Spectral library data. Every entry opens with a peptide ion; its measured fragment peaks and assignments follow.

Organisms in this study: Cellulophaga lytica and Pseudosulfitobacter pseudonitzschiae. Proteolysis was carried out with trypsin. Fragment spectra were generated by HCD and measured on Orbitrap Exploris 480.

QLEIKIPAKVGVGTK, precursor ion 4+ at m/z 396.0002
102.06 ; intensité 8 "imm. E"
129.10 ; intensité 74 "y(1)-H2O"
130.09 ; intensité 7 "y(1)-NH3"
141.10 ; intensité 8 "internal PA-CO"
147.11 ; intensité 10 "y(1)"
169.10 ; intensité 9 "internal PA"
197.13 ; intensité 18
199.18 ; intensité 11
215.14 ; intensité 6
229.12 ; intensité 12
242.19 ; intensité 6 "internal IK"
286.18 ; intensité 17 "y(9) 3+"
297.19 ; intensité 8 "internal PAK"
305.18 ; intensité 11 "y(3)"
344.72 ; intensité 6 "y(7) 2+"
345.22 ; intensité 6
353.18 ; intensité 11 "b(3)-H2O"
354.17 ; intensité 11 "b(3)-NH3"
354.23 ; intensité 12 "b(6)-H2O 2+"
371.19 ; intensité 7 "b(3)"
380.24 ; intensité 7 "y(8) 2+"
391.50 ; intensité 7 "precursor-H2O 4+"
404.26 ; intensité 6
428.77 ; intensité 100 "y(9) 2+"
439.25 ; intensité 7
441.28 ; intensité 8
461.27 ; intensité 28 "y(5)"
466.27 ; intensité 7
467.25 ; intensité 7 "b(4)-NH3"
485.31 ; intensité 8 "y(10) 2+"
521.99 ; intensité 7
560.34 ; intensité 27 "y(6)"
594.36 ; intensité 12 "b(5)-H2O"
615.35 ; intensité 12
616.35 ; intensité 18
688.44 ; intensité 18 "y(7)"
708.43 ; intensité 9 "b(6)-NH3"
729.43 ; intensité 7
759.47 ; intensité 19 "y(8)"
856.52 ; intensité 12 "y(9)"
Match probability: 99%

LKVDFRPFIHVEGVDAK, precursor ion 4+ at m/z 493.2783
110.07 ; intensité 19 "imm. H"
129.10 ; intensité 100 "y(1)-H2O"
130.09 ; intensité 6 "y(1)-NH3"
136.08 ; intensité 10
143.12 ; intensité 60
147.11 ; intensité 11 "y(1)"
171.11 ; intensité 23
200.14 ; intensité 19 "y(2)-H2O"
201.12 ; intensité 7 "y(2)-NH3"
218.15 ; intensité 40 "y(2)"
244.13 ; intensité 6
244.17 ; intensité 14
292.17 ; intensité 5
325.19 ; intensité 7
343.20 ; intensité 8 "internal KVD"
456.28 ; intensité 6 "b(4)"
489.26 ; intensité 6 "y(5)"
505.61 ; intensité 16 "y(13) 3+"
506.77 ; intensité 8
576.97 ; intensité 17 "y(15) 3+"
583.36 ; intensité 8
618.31 ; intensité 10 "y(6)"
618.87 ; intensité 7
619.67 ; intensité 10 "y(16) 3+"
625.34 ; intensité 15
627.36 ; intensité 6 "b(10) 2+"
649.34 ; intensité 21
654.39 ; intensité 26
683.44 ; intensité 6
717.38 ; intensité 10 "y(7)"
738.42 ; intensité 6
756.39 ; intensité 15
759.40 ; intensité 19
815.43 ; intensité 7
820.43 ; intensité 7
866.51 ; intensité 11
875.48 ; intensité 9
876.52 ; intensité 6
927.58 ; intensité 5
965.58 ; intensité 13
Match probability: 99%

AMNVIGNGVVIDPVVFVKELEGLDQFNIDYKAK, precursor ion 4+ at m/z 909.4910
127.09 ; intensité 16
129.10 ; intensité 17 "y(1)-H2O"
172.07 ; intensité 13 "internal GN"
175.09 ; intensité 24 "a(2)"
185.16 ; intensité 13
186.12 ; intensité 32 "internal NV-CO"
203.08 ; intensité 25 "b(2)"
214.12 ; intensité 20 "internal NV"
229.09 ; intensité 19 "internal GNG"
256.17 ; intensité 11 "internal GVV"
271.14 ; intensité 18 "internal NGV"
282.16 ; intensité 20
283.14 ; intensité 19
311.13 ; intensité 21
317.13 ; intensité 100 "b(3)"
328.16 ; intensité 16
388.20 ; intensité 50 "a(4)"
396.22 ; intensité 10
410.20 ; intensité 21
416.20 ; intensité 74 "b(4)"
427.23 ; intensité 11
509.31 ; intensité 27 "y(4)"
523.29 ; intensité 13
529.28 ; intensité 14 "b(5)"
624.34 ; intensité 18 "y(5)"
818.12 ; intensité 12 "y(21) 3+"
851.46 ; intensité 18 "y(7)"
856.45 ; intensité 10
956.50 ; intensité 11
998.53 ; intensité 13 "y(8)"
1079.07 ; intensité 15 "y(18) 2+"
1126.60 ; intensité 16 "y(9)"
1128.61 ; intensité 15 "y(19) 2+"
1226.66 ; intensité 70 "y(21) 2+"
1241.62 ; intensité 15 "y(10)"
1284.18 ; intensité 43 "y(22) 2+"
1340.72 ; intensité 40 "y(23) 2+"
1390.26 ; intensité 41 "y(24) 2+"
1390.76 ; intensité 77 "y(24) 2+ iso1"
1411.72 ; intensité 16 "y(12)"
Match probability: 99%